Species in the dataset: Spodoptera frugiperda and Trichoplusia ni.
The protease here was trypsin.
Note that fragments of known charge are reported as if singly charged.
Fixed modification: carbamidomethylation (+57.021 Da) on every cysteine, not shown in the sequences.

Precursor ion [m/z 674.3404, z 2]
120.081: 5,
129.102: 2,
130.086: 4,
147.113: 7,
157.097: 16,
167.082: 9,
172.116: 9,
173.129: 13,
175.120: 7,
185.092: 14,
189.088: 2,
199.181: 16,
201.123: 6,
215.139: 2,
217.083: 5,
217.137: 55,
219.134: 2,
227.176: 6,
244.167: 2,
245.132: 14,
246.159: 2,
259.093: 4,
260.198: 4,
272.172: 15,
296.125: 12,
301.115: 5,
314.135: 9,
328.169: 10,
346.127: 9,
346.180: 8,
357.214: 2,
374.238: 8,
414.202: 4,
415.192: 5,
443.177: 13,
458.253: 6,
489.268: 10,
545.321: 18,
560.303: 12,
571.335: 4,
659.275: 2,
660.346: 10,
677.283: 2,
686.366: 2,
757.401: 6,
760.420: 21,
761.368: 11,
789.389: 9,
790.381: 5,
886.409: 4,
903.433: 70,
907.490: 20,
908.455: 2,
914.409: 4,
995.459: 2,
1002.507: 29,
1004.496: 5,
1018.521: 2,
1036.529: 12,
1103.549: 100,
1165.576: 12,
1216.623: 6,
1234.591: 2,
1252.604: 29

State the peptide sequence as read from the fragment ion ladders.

Precursor m/z 674.3404, charge 2+, neutral mass 1346.666 Da.

y ions in order from the C-terminus, measured from water plus a proton (19.018):
y1 175.120: +156.102 = R
y2 246.159: +71.039 = A
y4 545.321: +299.162 = a mass that would fit L/I + W
y5 660.346: +115.025 = D
y6 789.389: +129.043 = E
y7 903.433: +114.044 = N
y8 1002.507: +99.074 = V
y9 1103.549: +101.042 = T
y10 1216.623: +113.074 = L/I
From the end of the y ladder to the whole peptide (MH+): 131.05 = M

We read the b series from the N-terminus, starting from a proton (1.007):
b2 245.132: +244.125 = a mass that would fit F + P, or L/I + M
b3 346.180: +101.048 = T

Putting the steps together: MLTVNED[gap 299.162]AR. This is not a full sequence. Mass does not tell L from I, so L stands for either.

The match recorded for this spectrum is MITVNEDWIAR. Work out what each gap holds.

WI weighs 299.163, for the gap of 299.162.
Calculated mass 1346.665 Da; observed 1346.666 Da.

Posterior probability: 0.99
Fragment ions: [(173.129, "int. TV-CO"), (175.120, "y1"), (201.123, "int. TV"), (215.139, "int. IT"), (217.137, "a2"), (245.132, "b2"), (246.159, "y2"), (328.169, "b3-H2O"), (346.180, "b3"), (545.321, "y4"), (660.346, "y5"), (789.389, "y6"), (886.409, "y7-NH3"), (903.433, "y7"), (1002.507, "y8"), (1103.549, "y9"), (1216.623, "y10")]